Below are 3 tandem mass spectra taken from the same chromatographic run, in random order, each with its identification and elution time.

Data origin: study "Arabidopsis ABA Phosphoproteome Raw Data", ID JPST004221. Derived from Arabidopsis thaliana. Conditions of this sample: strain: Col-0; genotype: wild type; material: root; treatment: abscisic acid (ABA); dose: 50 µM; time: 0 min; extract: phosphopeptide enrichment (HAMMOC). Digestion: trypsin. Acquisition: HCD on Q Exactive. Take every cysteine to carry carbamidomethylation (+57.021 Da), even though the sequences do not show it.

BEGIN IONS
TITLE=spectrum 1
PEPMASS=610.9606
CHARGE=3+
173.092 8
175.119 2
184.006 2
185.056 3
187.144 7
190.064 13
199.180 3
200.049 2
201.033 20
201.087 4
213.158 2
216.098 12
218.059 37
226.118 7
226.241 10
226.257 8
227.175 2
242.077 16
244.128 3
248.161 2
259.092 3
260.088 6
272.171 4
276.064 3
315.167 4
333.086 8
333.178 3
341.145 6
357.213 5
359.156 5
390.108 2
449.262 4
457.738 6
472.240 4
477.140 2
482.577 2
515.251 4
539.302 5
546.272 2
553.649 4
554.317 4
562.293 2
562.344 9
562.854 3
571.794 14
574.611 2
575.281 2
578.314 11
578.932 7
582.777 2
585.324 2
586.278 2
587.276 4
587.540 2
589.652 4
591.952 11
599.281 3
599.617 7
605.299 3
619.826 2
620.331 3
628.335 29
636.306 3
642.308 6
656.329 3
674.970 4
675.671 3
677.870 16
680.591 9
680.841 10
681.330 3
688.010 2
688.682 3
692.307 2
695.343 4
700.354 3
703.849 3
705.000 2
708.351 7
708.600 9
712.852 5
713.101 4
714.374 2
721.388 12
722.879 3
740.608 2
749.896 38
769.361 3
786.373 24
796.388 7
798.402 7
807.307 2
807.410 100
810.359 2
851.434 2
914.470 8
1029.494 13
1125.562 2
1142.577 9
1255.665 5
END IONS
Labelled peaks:
m/z 333.178: y3
m/z 575.281: y5
m/z 786.373: y7
m/z 914.470: y8
m/z 457.738: y8^2
m/z 1029.494: y9
m/z 515.251: y9^2
m/z 1142.577: y10
m/z 571.794: y10^2
m/z 1255.665: y11
m/z 628.335: y11^2
m/z 677.870: y12^2
m/z 721.388: y13^2
m/z 749.896: y14^2
m/z 807.410: y15^2
m/z 591.952: y16^3
m/z 218.059: b2
m/z 333.086: b3
m/z 390.108: b4
m/z 477.140: b5
m/z 315.167: y3-H2O
m/z 1125.562: y10-NH3
m/z 619.826: y11-NH3^2
m/z 798.402: y15-H2O^2
m/z 200.049: b2-H2O
m/z 190.064: a2
m/z 199.180: LL-CO internal
m/z 213.158: VL internal
m/z 227.175: LL internal
m/z 242.077: DGS-H2O internal
m/z 244.128: DK internal
m/z 260.088: DGS internal
m/z 276.064: CD internal
m/z 357.213: LDK internal
m/z 359.156: DGSV internal
m/z 620.331: y11-NH3^2 isotope
Candidate sequences:
- GCDGSVLLDKPNNQGEK (secure, 99%)
Recorded at 35.6 min

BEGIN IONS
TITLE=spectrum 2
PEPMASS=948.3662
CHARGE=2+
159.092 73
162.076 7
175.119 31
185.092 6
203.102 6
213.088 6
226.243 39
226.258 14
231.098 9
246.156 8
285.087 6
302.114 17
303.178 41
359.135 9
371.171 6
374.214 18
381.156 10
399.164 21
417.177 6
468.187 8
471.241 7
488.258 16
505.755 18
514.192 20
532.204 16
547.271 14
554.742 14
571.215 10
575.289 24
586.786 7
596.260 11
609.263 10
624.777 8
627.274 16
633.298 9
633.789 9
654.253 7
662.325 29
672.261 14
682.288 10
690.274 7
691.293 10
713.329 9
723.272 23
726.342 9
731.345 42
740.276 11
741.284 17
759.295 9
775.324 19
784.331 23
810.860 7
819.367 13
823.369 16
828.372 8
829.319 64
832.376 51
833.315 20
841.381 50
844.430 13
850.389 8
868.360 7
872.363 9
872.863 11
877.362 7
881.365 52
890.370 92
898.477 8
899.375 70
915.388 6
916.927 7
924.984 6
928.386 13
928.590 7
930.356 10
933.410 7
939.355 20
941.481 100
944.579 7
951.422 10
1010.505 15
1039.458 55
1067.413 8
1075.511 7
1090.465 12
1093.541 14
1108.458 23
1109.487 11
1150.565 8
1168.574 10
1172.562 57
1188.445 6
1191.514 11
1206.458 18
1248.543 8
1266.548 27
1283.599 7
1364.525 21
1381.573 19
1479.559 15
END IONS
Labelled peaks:
m/z 175.119: y1
m/z 246.156: y2
m/z 303.178: y3
m/z 374.214: y4
m/z 488.258: y5
m/z 575.289: y6
m/z 662.325: y7
m/z 829.319: y8
m/z 1039.458: y10
m/z 1206.458: y11
m/z 654.253: y12^2
m/z 1364.525: y13
m/z 1479.559: y14
m/z 740.276: y14^2
m/z 833.315: y15^2
m/z 231.098: b2
m/z 417.177: b3
m/z 532.204: b4
m/z 690.274: b6
m/z 1067.413: b9
m/z 731.345: y8-H3PO4
m/z 844.430: y9-H3PO4
m/z 941.481: y10-H3PO4
m/z 471.241: y10-H3PO4^2
m/z 1188.445: y11-H2O
m/z 554.742: y11-H3PO4^2
m/z 1266.548: y13-H3PO4
m/z 1381.573: y14-H3PO4
m/z 691.293: y14-H3PO4^2
m/z 784.331: y15-H3PO4^2
m/z 213.088: b2-H2O
m/z 399.164: b3-H2O
m/z 514.192: b4-H2O
m/z 571.215: b5-H2O
m/z 672.261: b6-H2O
m/z 759.295: b7-H3PO4
m/z 203.102: a2
m/z 899.375: prec-H3PO4^2
m/z 939.355: prec-H2O^2
m/z 302.114: WD internal
m/z 359.135: WDG internal
m/z 159.092: imm(W)
Candidate sequences:
- ETWDGTS[+79.9663]PIS[+79.9663]SSNAGAR (probable, 90%)
- ETWDGTS[+79.9663]PISS[+79.9663]SNAGAR (outside chance, 5%)
Too few site-determining ions to place the modification firmly.
Recorded at 58.0 min

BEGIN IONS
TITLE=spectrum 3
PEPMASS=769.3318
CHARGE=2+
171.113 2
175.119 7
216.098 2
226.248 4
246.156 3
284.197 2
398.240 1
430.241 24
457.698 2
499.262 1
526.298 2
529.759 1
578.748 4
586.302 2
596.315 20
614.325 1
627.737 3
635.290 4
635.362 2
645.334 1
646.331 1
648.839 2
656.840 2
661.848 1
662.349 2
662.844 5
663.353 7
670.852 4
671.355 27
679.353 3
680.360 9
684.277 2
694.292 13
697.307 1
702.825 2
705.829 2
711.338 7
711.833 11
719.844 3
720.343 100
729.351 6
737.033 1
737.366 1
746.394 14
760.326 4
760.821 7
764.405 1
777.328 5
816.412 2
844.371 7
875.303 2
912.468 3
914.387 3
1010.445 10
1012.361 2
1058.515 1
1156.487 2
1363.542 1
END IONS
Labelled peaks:
m/z 175.119: y1
m/z 246.156: y2
m/z 430.241: y4
m/z 694.292: y6
m/z 875.303: y7
m/z 1012.361: y8
m/z 627.737: y10^2
m/z 684.277: y11^2
m/z 171.113: b2
m/z 284.197: b3
m/z 398.240: b4
m/z 526.298: b5
m/z 663.353: b6
m/z 844.371: b7
m/z 1363.542: b12
m/z 499.262: y5-H3PO4
m/z 596.315: y6-H3PO4
m/z 777.328: y7-H3PO4
m/z 914.387: y8-H3PO4
m/z 457.698: y8-H3PO4^2
m/z 1156.487: y10-H3PO4
m/z 578.748: y10-H3PO4^2
m/z 635.290: y11-H3PO4^2
m/z 646.331: b6-NH3
m/z 746.394: b7-H3PO4
m/z 1010.445: b9-H3PO4
m/z 635.362: a6
m/z 720.343: prec-H3PO4^2
m/z 760.326: prec-H2O^2
m/z 760.821: prec-NH3^2
Candidate sequences:
- GLLNQHT[+79.9663]PS[+79.9663]PSAR (secure, 99%)
Recorded at 45.1 min